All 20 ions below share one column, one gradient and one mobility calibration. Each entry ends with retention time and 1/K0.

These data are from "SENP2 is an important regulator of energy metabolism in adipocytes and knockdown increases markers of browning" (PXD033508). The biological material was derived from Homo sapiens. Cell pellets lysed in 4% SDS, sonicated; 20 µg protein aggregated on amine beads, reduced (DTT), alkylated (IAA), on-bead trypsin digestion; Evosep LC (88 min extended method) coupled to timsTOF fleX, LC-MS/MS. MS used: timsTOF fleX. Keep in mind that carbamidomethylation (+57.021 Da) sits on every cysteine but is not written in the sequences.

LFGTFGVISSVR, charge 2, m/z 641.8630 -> 1/K0 0.938, RT 54.1 min
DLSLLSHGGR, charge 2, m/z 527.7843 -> 1/K0 0.877, RT 21.0 min
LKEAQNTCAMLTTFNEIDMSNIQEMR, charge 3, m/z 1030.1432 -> 1/K0 0.997, RT 60.9 min
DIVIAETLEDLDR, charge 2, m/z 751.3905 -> 1/K0 0.962, RT 66.2 min
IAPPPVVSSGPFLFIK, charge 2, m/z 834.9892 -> 1/K0 1.061, RT 69.4 min
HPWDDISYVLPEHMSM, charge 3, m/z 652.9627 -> 1/K0 0.818, RT 63.2 min
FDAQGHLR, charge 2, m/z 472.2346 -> 1/K0 0.806, RT 5.9 min
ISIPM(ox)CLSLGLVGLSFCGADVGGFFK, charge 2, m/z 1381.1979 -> 1/K0 1.370, RT 80.3 min
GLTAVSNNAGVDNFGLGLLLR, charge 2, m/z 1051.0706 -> 1/K0 1.195, RT 77.6 min
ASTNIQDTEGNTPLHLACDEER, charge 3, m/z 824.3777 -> 1/K0 0.930, RT 25.4 min
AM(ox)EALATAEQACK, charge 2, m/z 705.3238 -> 1/K0 0.939, RT 8.3 min
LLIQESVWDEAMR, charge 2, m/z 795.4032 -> 1/K0 1.008, RT 57.3 min
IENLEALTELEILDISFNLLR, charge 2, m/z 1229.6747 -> 1/K0 1.318, RT 81.4 min
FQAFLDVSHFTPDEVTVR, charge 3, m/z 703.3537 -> 1/K0 0.869, RT 56.3 min
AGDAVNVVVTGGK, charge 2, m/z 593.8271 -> 1/K0 0.880, RT 14.2 min
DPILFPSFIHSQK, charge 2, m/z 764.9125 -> 1/K0 1.058, RT 51.9 min
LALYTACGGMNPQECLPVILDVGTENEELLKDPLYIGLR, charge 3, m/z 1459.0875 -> 1/K0 1.231, RT 79.5 min
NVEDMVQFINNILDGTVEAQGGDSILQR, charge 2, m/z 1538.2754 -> 1/K0 1.420, RT 81.4 min
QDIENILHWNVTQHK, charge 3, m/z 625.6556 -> 1/K0 0.836, RT 43.6 min
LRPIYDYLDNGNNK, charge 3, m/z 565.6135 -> 1/K0 0.799, RT 36.5 min